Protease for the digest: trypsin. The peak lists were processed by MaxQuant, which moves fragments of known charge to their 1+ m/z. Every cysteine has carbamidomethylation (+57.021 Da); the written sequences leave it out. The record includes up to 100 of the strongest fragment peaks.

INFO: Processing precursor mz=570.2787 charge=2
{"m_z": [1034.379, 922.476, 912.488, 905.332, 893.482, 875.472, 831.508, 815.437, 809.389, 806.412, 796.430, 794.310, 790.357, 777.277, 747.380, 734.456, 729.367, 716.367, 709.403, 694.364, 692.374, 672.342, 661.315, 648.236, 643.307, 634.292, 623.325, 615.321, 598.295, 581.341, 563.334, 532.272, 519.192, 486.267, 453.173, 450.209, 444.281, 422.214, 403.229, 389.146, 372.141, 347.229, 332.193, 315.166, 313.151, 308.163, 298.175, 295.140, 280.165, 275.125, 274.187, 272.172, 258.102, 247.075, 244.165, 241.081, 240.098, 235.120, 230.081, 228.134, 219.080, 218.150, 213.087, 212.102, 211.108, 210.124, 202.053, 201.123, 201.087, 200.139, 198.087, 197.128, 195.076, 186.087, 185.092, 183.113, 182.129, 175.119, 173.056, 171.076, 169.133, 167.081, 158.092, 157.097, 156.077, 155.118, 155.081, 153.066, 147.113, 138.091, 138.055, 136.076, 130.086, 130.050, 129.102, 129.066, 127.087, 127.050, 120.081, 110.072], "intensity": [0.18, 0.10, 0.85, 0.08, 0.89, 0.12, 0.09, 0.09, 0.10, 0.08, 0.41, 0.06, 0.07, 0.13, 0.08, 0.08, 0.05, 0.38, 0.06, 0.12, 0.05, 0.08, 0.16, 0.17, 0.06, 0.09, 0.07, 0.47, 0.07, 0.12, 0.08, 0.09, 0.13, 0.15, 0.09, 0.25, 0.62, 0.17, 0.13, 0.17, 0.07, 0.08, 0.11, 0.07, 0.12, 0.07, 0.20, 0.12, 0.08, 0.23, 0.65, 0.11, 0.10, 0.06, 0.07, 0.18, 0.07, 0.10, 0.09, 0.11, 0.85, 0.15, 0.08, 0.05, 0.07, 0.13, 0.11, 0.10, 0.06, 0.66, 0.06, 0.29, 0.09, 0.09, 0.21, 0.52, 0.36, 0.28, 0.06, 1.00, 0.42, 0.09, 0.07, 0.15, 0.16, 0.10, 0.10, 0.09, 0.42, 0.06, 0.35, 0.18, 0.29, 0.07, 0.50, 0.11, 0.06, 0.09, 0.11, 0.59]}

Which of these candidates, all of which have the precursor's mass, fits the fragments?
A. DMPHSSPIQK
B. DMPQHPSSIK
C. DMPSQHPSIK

Choose C, DMPSQHPSIK. The b and y ions that match come to 4 for A, 5 for B and 8 for C.

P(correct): 99%
Ions assigned:
110.072: immonium H
129.102: y1-18
130.086: y1-17
147.113: y1
219.080: a2
247.075: b2
280.165: int PSI-18
295.140: int PSQ-18
298.175: int PSI
313.151: int PSQ
347.229: y3
444.281: y4
450.209: int PSQH
563.334: y5-18
581.341: y5
634.292: int PSQHPS
692.374: y6-17
709.403: y6
796.430: y7
875.472: y8-18
893.482: y8